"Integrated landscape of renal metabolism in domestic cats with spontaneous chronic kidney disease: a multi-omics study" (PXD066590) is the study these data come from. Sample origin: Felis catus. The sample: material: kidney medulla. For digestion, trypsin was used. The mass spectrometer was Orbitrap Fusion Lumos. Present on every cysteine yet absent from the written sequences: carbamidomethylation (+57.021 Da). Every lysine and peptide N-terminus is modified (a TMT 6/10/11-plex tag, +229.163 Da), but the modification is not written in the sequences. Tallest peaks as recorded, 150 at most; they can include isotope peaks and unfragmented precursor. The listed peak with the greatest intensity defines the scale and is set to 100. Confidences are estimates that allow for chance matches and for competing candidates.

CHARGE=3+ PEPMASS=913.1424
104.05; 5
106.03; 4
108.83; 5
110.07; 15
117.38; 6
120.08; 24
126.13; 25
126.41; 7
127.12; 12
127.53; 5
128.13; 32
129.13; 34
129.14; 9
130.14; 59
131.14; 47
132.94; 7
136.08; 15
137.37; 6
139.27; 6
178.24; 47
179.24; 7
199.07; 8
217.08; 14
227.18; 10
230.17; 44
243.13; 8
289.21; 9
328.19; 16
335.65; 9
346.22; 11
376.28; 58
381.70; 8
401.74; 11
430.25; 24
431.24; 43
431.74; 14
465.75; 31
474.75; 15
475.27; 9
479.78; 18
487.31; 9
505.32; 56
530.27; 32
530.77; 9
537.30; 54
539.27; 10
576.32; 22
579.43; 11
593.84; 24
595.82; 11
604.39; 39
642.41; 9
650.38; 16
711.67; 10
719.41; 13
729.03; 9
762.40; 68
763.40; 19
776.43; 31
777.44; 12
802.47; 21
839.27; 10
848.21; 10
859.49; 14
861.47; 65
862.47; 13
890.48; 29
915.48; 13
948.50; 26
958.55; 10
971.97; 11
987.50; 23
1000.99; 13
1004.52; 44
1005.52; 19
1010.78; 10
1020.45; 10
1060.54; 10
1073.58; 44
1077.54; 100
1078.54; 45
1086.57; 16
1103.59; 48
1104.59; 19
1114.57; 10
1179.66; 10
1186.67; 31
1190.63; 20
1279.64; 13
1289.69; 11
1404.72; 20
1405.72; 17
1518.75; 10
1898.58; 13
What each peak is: 376.28 = y1, 505.32 = y2, 604.39 = y3, 719.41 = y4, 776.43 = y5, 890.48 = y6, 1004.52 = y7, 1103.59 = y8, 475.27 = b3, 576.32 = b4, 762.40 = b5, 861.47 = b6, 948.50 = b7, 1077.54 = b8, 1190.63 = b9, 1289.69 = b10, 1404.72 = b11, 487.31 = y2-H2O, 987.50 = y7-NH3, 1086.57 = y8-NH3, 289.21 = a1, 199.07 = SE-H2O internal, 217.08 = SE internal, 243.13 = EI internal, 328.19 = IVD internal, 104.05 = imm(M), 230.17 = cleaved tag, 126.13 = reporter ion, 127.12 = reporter ion, 128.13 = reporter ion, 129.13 = reporter ion, 129.14 = reporter ion, 130.14 = reporter ion, 131.14 = reporter ion, 763.40 = b5 13C, 777.44 = y5 13C, 862.47 = b6 13C, 1005.52 = y7 13C, 1078.54 = b8 13C, 1104.59 = y8 13C, 1405.72 = b11 13C
Candidate sequences:
- SGTTWVSEIVDMVVNNGDVEK: firm
Elemental formula: C113[13C]8H195N27[15N]2O40S; Theoretical neutral mass: 2736.4046 Da; Precursor mass error: +0.3 ppm; Matched intensity: 59%; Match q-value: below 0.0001; Protein match: Sulfotransferase (SULT1B1, M3W895); Protein's organism: Felis catus; Order taken from the database: S1-T3, M12-V13